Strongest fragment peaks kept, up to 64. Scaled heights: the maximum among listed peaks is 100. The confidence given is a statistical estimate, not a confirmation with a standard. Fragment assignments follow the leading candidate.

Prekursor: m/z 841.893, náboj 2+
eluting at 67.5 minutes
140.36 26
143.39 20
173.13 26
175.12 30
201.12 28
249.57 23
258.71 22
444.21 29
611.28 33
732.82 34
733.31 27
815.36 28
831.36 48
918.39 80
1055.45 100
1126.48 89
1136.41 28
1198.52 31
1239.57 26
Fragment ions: y9 at 1055.45; y10 at 1126.48; y8 at 918.39; y7 at 831.36; y13-H2O 2+ at 732.82; y5 at 611.28; y1 at 175.12; b4 at 444.21; b2 at 201.12; y13-NH3 2+ at 733.31; y11 at 1239.57; a2 at 173.13
Call: SIENIAHSGYFSSDR, almost certain, 99%
Elemental formula: C72H107N21O26 | Backbone bonds with an ion: 8 of 14 | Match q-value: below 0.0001 | From protein: Alpha-1,4 glucan phosphorylase (BATR1942_13275, A0ABM5M046) | Protein's organism: Bacillus atrophaeus

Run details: Source organism: Bacillus atrophaeus ATCC 9372. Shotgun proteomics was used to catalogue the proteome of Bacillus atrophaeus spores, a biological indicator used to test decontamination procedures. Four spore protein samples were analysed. The sample: strain: ATCC 9372; material: spores; extract: SDS-PAGE single band, trypsin digest. The sample was digested using trypsin. Spectra were acquired on Q Exactive HF.